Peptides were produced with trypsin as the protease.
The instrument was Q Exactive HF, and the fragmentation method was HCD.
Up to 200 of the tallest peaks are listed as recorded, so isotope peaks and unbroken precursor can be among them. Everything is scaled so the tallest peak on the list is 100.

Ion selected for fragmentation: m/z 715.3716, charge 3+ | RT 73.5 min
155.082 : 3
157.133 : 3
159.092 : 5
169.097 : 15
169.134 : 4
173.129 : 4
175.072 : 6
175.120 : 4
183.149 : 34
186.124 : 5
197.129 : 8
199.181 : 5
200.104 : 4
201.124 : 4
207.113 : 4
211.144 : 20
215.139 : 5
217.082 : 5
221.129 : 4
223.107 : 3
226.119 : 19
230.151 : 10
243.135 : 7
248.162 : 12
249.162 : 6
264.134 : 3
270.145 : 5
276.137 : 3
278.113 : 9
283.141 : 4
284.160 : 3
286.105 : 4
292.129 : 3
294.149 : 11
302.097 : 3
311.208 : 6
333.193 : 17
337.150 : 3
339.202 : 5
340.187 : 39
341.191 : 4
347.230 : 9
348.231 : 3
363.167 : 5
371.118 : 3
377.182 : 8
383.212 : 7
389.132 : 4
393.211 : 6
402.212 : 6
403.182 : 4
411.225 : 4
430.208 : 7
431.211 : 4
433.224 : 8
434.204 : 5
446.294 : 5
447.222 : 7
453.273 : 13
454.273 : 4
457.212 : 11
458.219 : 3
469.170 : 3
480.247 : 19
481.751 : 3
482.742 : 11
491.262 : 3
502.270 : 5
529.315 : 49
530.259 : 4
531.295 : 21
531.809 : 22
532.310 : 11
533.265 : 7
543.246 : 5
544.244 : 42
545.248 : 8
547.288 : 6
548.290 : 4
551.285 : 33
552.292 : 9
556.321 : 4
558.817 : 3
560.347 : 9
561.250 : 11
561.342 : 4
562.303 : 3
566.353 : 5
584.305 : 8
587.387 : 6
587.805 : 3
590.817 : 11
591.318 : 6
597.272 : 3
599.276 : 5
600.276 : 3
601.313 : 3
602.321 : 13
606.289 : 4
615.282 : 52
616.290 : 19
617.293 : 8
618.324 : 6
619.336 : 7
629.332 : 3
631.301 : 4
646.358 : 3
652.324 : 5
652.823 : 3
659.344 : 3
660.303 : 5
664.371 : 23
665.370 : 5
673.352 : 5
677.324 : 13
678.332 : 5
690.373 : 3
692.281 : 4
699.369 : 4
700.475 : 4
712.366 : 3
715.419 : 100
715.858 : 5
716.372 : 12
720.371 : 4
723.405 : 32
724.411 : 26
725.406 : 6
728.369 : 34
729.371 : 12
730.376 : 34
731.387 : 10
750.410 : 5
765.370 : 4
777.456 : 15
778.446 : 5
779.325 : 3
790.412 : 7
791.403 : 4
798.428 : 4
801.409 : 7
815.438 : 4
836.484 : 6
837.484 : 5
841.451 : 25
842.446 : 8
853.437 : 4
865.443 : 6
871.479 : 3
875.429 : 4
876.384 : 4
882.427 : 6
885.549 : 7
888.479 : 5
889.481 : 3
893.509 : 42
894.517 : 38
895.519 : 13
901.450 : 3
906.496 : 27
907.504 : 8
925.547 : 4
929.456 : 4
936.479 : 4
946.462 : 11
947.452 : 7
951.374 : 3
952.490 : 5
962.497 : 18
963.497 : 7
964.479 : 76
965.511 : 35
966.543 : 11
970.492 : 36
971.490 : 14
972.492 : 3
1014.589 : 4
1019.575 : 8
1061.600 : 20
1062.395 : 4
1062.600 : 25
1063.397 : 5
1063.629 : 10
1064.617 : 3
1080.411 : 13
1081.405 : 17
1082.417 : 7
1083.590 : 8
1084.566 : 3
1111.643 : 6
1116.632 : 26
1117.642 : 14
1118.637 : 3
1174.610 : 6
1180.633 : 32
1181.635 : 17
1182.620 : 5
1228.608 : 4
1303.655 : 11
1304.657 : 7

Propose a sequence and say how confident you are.
SSIDKAQYAPIELIASYM(ox)K
Match confidence: 0.99

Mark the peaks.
[(175.072, "b(2)"), (230.151, "y(2)-CH4SO"), (270.145, "b(3)-H2O"), (276.137, "y(2)-H2O"), (294.149, "y(2)"), (340.187, "int PIE"), (341.191, "int PIE 13C"), (363.167, "int AQY"), (393.211, "y(3)-CH4SO"), (403.182, "b(4)"), (411.225, "int APIE"), (434.204, "int AQYA"), (447.222, "b(8)++"), (453.273, "int PIEL"), (454.273, "int PIEL 13C"), (457.212, "y(3)"), (458.219, "y(3) 13C"), (480.247, "y(4)-CH4SO"), (482.742, "b(9)++"), (491.262, "int KAQY"), (544.244, "y(4)"), (545.248, "y(4) 13C"), (551.285, "y(5)-CH4SO"), (552.292, "y(5)-CH4SO 13C"), (558.817, "y(10)-CH4SO++"), (566.353, "int PIELI"), (584.305, "b(6)-H2O"), (587.805, "b(11)++"), (590.817, "y(10)++"), (591.318, "y(10)++ 13C"), (597.272, "y(5)-H2O"), (602.321, "b(6)"), (615.282, "y(5)"), (616.290, "y(5) 13C"), (617.293, "y(5) 13C2"), (652.324, "b(12)++"), (652.823, "b(12)++ 13C"), (664.371, "y(6)-CH4SO"), (665.370, "y(6)-CH4SO 13C"), (712.366, "b(7)-H2O"), (728.369, "y(6)"), (729.371, "y(6) 13C"), (730.376, "b(7)"), (777.456, "y(7)-CH4SO"), (841.451, "y(7)"), (875.429, "b(8)-H2O"), (906.496, "y(8)-CH4SO"), (907.504, "y(8)-CH4SO 13C"), (936.479, "a(9)"), (946.462, "b(9)-H2O"), (947.452, "b(9)-NH3"), (952.490, "y(8)-H2O"), (964.479, "b(9)"), (970.492, "y(8)"), (971.490, "y(8) 13C"), (972.492, "y(8) 13C2"), (1019.575, "y(9)-CH4SO"), (1083.590, "y(9)"), (1116.632, "y(10)-CH4SO"), (1117.642, "y(10)-CH4SO 13C"), (1118.637, "y(10)-CH4SO 13C2"), (1174.610, "b(11)"), (1180.633, "y(10)"), (1181.635, "y(10) 13C"), (1303.655, "b(12)"), (1304.657, "b(12) 13C")]

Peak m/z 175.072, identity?
Assignment for m/z 175.072: b(2), i.e. the first 2 residues (SS), charge 1+.

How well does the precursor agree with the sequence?
theoretical_mz=715.3696; error=+2.7 ppm.

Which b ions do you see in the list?
b2, b4, b6, b7, b8, b9, b11 and b12.

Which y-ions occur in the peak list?
y2, y3, y4, y5, y6, y7, y8, y9 and y10.